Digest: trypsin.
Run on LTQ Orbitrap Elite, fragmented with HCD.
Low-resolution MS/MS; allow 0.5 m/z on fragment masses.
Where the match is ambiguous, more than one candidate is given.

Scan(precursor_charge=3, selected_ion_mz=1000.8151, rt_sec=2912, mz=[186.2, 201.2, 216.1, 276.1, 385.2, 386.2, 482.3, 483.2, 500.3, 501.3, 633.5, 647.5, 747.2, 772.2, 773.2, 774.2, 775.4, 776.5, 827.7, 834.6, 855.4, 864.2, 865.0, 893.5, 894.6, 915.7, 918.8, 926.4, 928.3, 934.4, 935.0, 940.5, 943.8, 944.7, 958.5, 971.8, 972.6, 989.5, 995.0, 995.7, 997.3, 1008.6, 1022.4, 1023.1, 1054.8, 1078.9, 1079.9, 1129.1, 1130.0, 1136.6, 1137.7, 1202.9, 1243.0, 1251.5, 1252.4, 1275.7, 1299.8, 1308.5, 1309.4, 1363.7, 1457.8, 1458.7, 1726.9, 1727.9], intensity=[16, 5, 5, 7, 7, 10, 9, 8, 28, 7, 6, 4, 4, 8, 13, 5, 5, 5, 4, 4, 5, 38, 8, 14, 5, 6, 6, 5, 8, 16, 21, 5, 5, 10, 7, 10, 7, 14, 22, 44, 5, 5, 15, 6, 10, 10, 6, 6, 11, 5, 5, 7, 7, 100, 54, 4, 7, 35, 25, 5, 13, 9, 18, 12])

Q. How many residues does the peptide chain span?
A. Length: 27 residues.

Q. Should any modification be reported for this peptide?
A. No, there is none to report.

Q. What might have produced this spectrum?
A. AEGKNPFTLTSKPGDGTYQDFLNNETR (confident)

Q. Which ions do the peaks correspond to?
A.
276.1  y2
633.5  y5
893.5  y7
1008.6  y8
1136.6  y9
1457.8  y12
1726.9  y15
864.2  y15++
971.8  y17++
1022.4  y18++
1078.9  y19++
1129.1  y20++
1202.9  y21++
1251.5  y22++
1308.5  y23++
934.4  y25+++
201.2  b2
386.2  b4
500.3  b5
958.5  b9
997.3  b19++
1054.8  b20++
482.3  b5-H2O
940.5  b9-H2O
995.0  prec-H2O+++
894.6  y7 isotope
1458.7  y12 isotope
1727.9  y15 isotope

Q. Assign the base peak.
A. m/z: 1251.5 | Ion: y22++ | Description: the last 22 residues (PFTLTSKPGDGTYQDFLNNETR), charge 2+

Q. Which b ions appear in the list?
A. b2, b4, b5, b9, b19 and b20.

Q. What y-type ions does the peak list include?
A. y2, y5, y7, y8, y9, y12, y15, y17, y18, y19, y20, y21, y22, y23 and y25.